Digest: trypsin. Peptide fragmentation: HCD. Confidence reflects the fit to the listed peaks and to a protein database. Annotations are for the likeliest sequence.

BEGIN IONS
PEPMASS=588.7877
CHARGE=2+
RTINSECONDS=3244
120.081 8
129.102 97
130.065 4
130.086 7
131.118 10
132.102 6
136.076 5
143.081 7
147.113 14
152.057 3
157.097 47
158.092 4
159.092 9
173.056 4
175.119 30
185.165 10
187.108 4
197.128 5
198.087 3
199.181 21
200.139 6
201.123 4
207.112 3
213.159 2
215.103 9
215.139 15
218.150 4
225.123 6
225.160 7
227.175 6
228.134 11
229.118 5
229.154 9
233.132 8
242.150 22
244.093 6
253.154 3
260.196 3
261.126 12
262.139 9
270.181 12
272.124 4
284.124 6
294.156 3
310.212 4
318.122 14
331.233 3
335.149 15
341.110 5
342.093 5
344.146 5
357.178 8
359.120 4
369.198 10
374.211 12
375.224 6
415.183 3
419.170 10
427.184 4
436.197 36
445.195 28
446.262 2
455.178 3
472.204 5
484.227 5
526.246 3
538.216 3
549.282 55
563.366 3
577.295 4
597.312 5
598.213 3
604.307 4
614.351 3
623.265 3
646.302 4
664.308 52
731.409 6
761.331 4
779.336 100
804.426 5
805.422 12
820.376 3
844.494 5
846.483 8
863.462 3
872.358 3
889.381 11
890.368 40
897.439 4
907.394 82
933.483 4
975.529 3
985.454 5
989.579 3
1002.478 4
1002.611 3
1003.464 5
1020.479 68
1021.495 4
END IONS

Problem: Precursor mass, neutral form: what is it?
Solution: Neutral mass: 1175.561 Da; formula: (m/z − 1.00728) × 2.

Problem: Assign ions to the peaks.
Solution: 129.102 is a1, 157.097 is b1, 158.092 is y1-NH3, 175.119 is y1, 197.128 is internal-LT-H2O, 201.123 is internal-DL-CO, 215.139 is internal-LT, 229.118 is internal-DL, 242.150 is internal-LQ, 244.093 is internal-QD, 270.181 is b2, 318.122 is y2-NH3, 335.149 is y2, 344.146 is internal-DDL, 357.178 is internal-LQD, 359.120 is internal-QDD, 419.170 is y3-NH3, 436.197 is y3, 445.195 is y7-H2O^2+, 472.204 is internal-LQDD, 549.282 is y4, 646.302 is y5-H2O, 664.308 is y5, 761.331 is y6-H2O, 779.336 is y6, 889.381 is y7-H2O, 890.368 is y7-NH3, 907.394 is y7, 1020.479 is y8

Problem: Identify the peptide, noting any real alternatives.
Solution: (+43.01)-ILQDDLTC(+57.02)R
ID confidence: secure